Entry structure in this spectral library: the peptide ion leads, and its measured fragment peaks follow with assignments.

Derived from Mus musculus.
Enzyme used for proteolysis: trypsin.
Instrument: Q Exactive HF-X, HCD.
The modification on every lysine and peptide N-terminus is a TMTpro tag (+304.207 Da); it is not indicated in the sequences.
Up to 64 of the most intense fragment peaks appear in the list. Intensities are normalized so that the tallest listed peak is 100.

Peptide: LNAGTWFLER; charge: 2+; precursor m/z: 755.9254
110.072 56
120.081 32 imm(F)
136.076 21
149.854 4
149.964 4
158.093 4 y1-NH3
159.092 20 imm(W)
169.134 5
175.119 34 y1
179.170 3
183.149 3
207.643 7
227.067 5
230.171 6
233.129 7
233.181 12
243.135 4
257.140 4
261.124 6
267.110 4
278.184 5
285.135 7
302.665 10
305.216 12 tag ion
307.034 4
323.226 7
334.188 7
334.725 5
335.707 4
378.723 4
390.308 5 a1
404.284 7
414.280 7
417.247 4 y3
418.299 13 b1
442.275 26
451.321 21
463.776 6
481.259 4
503.353 5
519.313 4
522.360 4
532.344 6 b2
555.359 15
564.315 3 y4
573.819 7
623.409 8
666.414 3
668.443 4
761.451 11 b5
767.512 3
908.462 4 y7
947.532 6 b6
1076.514 4 y9-NH3
1093.544 12 y9
1206.632 4
1278.664 4
1330.691 5
1331.684 13
1332.673 18
1348.703 99
1349.701 100
1376.693 5
1377.698 7
Est. probability: 0.99

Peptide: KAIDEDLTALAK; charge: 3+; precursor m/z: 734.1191
110.072 62
120.081 43
136.071 9
136.076 30
156.077 27
159.092 29
175.120 9
179.170 10
213.099 16
230.171 30
233.180 43
278.183 9
305.214 37 tag ion
323.225 52
388.288 14
395.228 10
404.782 10 b2++
442.274 24
451.321 100 y1
452.252 14
468.279 16
477.264 19
518.837 28 b4++
522.358 56 y2
523.326 9
548.376 18
550.391 15
551.321 20
555.358 15
587.837 10
622.390 12
635.442 26 y3
640.872 72 b6++
693.428 21
697.413 27 b7++
706.479 18 y4
720.500 12
738.933 26 b8-H2O++
746.442 8
747.446 11
747.937 32 b8++
761.452 10
774.451 13 b9-H2O++
783.457 22 b9++
803.464 9
804.466 12
807.528 16 y5
891.606 13
916.549 10
917.551 17
920.610 15 y6
978.564 9
990.678 9
999.531 11
1016.619 23
1020.105 13
1022.113 15
1118.570 14
1123.610 10
1280.741 9 b6
1304.803 50
1305.803 86
1306.708 14
1886.099 12
Est. probability: 0.99

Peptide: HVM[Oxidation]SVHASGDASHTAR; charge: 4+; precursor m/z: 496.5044
110.072 100 imm(H)
112.088 8 imm(R-NH3)
115.088 9
116.913 8
135.446 7
136.077 10
147.114 9
155.083 7
161.886 7
175.120 22 y1
197.195 7
207.647 9
209.105 9 int. HA
213.873 8
221.097 15
221.645 14 b1++
233.631 11 y4-H2O++
242.618 7
242.637 10 y4++
247.063 7
256.309 7
262.245 7
264.157 8
286.152 10 y5++
302.337 35
344.697 11 b3++
347.206 38 y3
389.407 8
400.762 8
442.279 15 b1
447.895 10 b10+++
474.152 8
571.303 7 y5
602.807 10
639.337 21
664.308 8
667.339 7
671.839 8
707.354 9
711.224 8
743.764 9
814.385 10 y8
901.412 15 y9
1576.581 9
Est. probability: 0.99

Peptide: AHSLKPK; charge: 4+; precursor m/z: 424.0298
110.072 100 imm(H)
120.081 9
136.076 19
173.129 9
175.119 8
179.170 3
211.678 4
230.171 6
233.181 8
243.162 30
256.658 3
257.159 59 b2++
274.690 16 y2++
277.673 9
285.670 3
286.678 18
291.670 36 b3-H2O++
300.675 46 b3++
304.212 3
305.215 52 tag ion
321.157 3
334.215 18
343.220 4
348.212 6 b4-H2O++
348.257 10 a1
375.249 4
376.252 68 b1
382.581 4 b5+++
387.237 4
388.234 3
388.288 40
391.251 4
392.246 3
402.581 4
405.314 3
412.778 4
451.321 30 y1
461.305 14
476.283 5
485.316 4 a2
490.842 14 y3++
508.289 7
509.292 9
513.311 15 b2
518.327 3
530.363 6 y2-H2O
547.385 5 y4++
548.374 68 y2
559.285 4
572.348 3 a3
573.369 6 b5++
574.390 3
582.333 5 b3-H2O
590.901 4 y5++
596.360 3
600.343 10 b3
623.351 3
624.352 4
633.427 6 int. SLK
646.353 3
713.425 3 b4
730.454 4
819.539 4
823.553 3
Est. probability: 0.99

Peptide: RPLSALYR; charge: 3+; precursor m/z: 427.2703
110.073 12
112.088 22 imm(R-NH3)
113.072 5
115.088 18
116.072 11
118.063 8
120.082 4
136.077 67 imm(Y)
147.090 9
148.087 4
157.110 7 y1-H2O
158.094 20 y1-NH3
175.086 5
175.121 68 y1
183.151 14 int. PL-CO
206.095 12
211.147 7 int. PL
215.128 7
230.157 5
230.173 7
231.164 11 b1++
261.172 5
271.179 10 b2-NH3++
272.164 6 int. LSA
286.166 12
298.181 5 int. PLS
303.193 18
304.190 6
305.219 8 tag ion
321.159 17 y2-NH3
322.244 5
331.188 6
338.186 9 y2
351.209 5
369.217 8 int. PLSA
379.753 6 b4++
401.271 10
415.270 21 b5++
444.294 44
451.271 11 y3
451.324 6
452.291 5
457.814 19
471.811 15 b6++
516.809 5
522.310 12 y4
552.824 26
553.334 7
561.337 90
575.333 10
609.342 41 y5
671.403 10
695.402 12
698.416 6
699.410 5
722.427 15 y6
756.493 9
784.487 14
802.461 5 y7-NH3
812.497 5 b5-NH3
819.481 100 y7
919.558 12
947.552 11
965.562 6
Est. probability: 0.99

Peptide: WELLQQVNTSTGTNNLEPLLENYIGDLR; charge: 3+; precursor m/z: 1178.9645
110.073 8
120.082 11
141.189 4
144.743 5
175.121 12 y1
183.151 10 int. PL-CO
185.807 4
211.146 11 int. PL
215.408 4
216.100 5 int. NT
218.480 4
220.320 4
230.172 4
246.860 5
288.206 46 y2
302.642 27
305.218 7 tag ion
342.131 4
362.343 4
423.760 7
453.273 5 int. LEPL
460.256 13 y4
491.297 9 b1
500.252 4
526.236 4
551.817 8
573.340 5 y5
596.803 5
620.343 23 b2
622.179 5
705.738 8
730.387 6 int. PLLENY
733.427 37 b3
837.086 5
846.513 40 b4
850.447 13 y7
918.100 5
973.560 4
974.572 23 b5
979.491 17 y8
991.598 9
1092.575 13 y9
1102.635 31 b6
1103.621 6
1201.702 26 b7
1302.717 100 y11
1315.747 9 b8
1413.745 8 y12-H2O
1431.763 25 y12
1533.446 5
1544.844 8 y13
1638.405 5
1658.887 7 y14
1734.869 5
1809.115 5
1931.001 7 y17
2012.072 5
3489.517 7
Est. probability: 0.99